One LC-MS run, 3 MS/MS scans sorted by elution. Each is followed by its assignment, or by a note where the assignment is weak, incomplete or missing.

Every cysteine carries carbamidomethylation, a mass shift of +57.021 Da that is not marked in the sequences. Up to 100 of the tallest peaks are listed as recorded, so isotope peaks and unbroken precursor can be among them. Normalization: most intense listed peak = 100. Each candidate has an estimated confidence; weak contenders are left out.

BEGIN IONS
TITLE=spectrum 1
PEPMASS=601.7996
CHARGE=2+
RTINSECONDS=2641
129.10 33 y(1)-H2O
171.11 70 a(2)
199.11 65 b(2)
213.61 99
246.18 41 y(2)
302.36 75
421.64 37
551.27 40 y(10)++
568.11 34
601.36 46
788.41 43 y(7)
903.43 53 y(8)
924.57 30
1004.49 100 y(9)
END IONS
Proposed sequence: TPTDLNDAEVK [99%]
Cleavages seen: 5 of 10
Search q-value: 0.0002
Protein: Leucine--tRNA ligase, mitochondrial (NAM2, P11325)

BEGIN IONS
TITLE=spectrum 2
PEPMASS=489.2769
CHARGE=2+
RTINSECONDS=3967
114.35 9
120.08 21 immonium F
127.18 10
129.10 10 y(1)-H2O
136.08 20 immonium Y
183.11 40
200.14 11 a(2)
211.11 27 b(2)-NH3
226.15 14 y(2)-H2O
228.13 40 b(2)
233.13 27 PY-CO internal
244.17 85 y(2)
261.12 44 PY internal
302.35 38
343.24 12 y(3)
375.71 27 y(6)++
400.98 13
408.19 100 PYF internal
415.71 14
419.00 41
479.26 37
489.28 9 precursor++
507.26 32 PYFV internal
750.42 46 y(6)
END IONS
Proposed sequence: INPYFVPK [90%]
Cleavages seen: 3 of 7
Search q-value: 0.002
Protein: 3-oxoacyl-[acyl-carrier-protein] synthase homolog (CEM1, P39525)

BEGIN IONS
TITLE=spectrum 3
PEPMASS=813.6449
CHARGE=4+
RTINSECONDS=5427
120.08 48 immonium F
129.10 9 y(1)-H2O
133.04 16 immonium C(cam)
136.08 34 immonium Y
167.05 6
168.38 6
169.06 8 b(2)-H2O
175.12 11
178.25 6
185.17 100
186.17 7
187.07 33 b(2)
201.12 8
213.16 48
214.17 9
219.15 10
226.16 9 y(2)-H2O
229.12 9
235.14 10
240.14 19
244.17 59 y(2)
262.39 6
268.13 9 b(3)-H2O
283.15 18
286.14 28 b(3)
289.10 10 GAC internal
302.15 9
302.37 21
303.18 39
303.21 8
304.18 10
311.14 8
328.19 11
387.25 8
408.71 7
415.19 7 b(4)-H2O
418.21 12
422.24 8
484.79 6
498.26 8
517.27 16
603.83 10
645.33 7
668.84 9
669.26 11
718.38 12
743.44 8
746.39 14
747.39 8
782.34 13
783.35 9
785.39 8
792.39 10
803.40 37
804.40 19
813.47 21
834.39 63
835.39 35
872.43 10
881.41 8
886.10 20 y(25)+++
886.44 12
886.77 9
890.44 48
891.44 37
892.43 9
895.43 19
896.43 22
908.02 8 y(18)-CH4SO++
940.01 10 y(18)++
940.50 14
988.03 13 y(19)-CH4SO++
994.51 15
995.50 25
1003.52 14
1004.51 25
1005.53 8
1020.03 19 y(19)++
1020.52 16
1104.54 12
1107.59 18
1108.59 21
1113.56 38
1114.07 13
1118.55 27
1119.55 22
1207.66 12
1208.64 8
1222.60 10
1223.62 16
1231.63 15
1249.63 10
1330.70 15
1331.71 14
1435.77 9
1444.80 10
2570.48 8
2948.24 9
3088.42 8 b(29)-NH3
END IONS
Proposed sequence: EGVFYGACSELCGTGHANM(+15.99)PIKIEAVSLPK [60%]

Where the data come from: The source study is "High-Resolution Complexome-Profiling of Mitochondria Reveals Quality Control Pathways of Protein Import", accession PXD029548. Source organism: Saccharomyces cerevisiae. Mitochondria (1 mg) isolated by differential centrifugation, solubilised in 1% digitonin, separated by blue native gradient PAGE, cryo-sliced (300 µm); slices digested and analysed by LC-MS/MS on an Orbitrap Exploris 480. Proteins were subjected to digestion with trypsin. Data were collected on Orbitrap Exploris 480.